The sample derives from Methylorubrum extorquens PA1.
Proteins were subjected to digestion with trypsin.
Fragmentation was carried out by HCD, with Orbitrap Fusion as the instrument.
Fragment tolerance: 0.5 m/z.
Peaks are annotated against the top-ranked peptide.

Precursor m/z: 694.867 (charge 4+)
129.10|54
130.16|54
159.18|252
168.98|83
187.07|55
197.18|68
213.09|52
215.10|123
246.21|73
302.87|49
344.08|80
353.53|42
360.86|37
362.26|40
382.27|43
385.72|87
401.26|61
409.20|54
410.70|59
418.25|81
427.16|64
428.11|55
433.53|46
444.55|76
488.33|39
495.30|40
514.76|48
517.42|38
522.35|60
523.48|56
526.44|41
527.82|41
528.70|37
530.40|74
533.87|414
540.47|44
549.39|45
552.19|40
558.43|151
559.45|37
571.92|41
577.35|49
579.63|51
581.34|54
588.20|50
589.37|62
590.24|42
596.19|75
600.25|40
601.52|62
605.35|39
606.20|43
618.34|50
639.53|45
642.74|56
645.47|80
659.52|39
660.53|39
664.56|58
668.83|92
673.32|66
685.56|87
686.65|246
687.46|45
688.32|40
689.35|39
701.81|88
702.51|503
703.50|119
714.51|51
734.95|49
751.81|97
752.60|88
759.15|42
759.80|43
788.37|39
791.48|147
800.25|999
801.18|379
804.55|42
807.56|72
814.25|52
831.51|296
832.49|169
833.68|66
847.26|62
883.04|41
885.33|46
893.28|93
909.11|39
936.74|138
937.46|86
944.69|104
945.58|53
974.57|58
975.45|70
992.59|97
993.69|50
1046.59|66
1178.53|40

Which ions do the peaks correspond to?
159.18 (imm. W); 246.21 (y_2); 418.25 (y_4); 533.87 (y_17 3+); 618.34 (y_6); 685.56 (y_21-H2O 3+); 701.81 (y_15 2+); 751.81 (y_16 2+); 800.25 (y_17 2+); 804.55 (y_8); 893.28 (y_18 2+); 936.74 (y_19 2+); 992.59 (b_10); 993.69 (b_10 13C); 1178.53 (b_11)

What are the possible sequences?
KEFGAATTVSWPVGQGGKGNEGVTATVK
Posterior probability: 0.90
Runners-up: n/a

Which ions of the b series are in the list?
b10 and b11.